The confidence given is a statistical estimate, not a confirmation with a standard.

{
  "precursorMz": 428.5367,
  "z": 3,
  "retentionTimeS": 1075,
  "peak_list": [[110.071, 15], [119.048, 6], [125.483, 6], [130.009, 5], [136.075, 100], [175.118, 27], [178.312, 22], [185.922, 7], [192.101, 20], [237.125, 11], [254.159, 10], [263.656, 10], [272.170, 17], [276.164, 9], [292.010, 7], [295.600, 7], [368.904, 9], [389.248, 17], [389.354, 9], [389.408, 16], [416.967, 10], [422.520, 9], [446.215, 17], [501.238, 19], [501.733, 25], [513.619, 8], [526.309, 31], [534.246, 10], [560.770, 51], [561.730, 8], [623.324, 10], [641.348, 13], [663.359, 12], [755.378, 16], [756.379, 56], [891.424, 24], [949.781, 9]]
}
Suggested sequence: YTQC[Nethylmaleimide]HHLTR
How sure: 99%
Runners-up: none
Protein match: Uncharacterized protein (B0I71DRAFT_131873, A0A1D8NBR6) | Protein's organism: Yarrowia lipolytica | Neutral mass: 1282.588 Da
Fragment annotation: 136.075 (immonium Y), 560.770 (y8^2), 526.309 (y4), 175.118 (y1), 501.733 (y7-NH3^2), 891.424 (y6), 501.238 (y7-H2O^2), 389.248 (y3), 446.215 (y6^2), 110.071 (immonium H), 663.359 (y5), 237.125 (a2), 263.656 (y4^2), 276.164 (y2)

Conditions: Species listed for the study: Yarrowia lipolytica and Rhodotorula toruloides. Sample conditions: strain: IFO0880; material: cells; method: label-free data-dependent acquisition, Orbitrap Fusion Lumos. Digestion of the proteins employed trypsin. Spectra were acquired by HCD fragmentation.